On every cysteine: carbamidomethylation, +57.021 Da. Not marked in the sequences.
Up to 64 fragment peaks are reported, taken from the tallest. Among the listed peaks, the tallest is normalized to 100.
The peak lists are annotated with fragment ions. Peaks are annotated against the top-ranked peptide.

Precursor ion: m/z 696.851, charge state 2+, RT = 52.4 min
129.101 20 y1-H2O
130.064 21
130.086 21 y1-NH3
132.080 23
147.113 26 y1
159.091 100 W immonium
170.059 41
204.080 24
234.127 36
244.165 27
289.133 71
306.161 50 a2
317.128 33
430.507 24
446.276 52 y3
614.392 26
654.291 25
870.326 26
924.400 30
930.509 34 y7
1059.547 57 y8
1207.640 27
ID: WFENELQWLK
Assignment confidence: fairly confident, 90%
Mods: none
Protein match: Ferric/cupric reductase transmembrane component 1 (FRE1, P32791)
Residues: 574-583
Species: Saccharomyces cerevisiae

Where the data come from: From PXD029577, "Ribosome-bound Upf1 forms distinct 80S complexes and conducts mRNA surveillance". Source species: Saccharomyces cerevisiae. RNase I-digested lysates; anti-FLAG immunopurification of ribosomes; sucrose cushion pelleting; short SDS-PAGE, in-gel trypsin digestion; nanoLC C18 reversed-phase, 60 min gradient; data-dependent HCD MS/MS on Orbitrap Fusion Lumos or Q Exactive. For digestion, trypsin was used.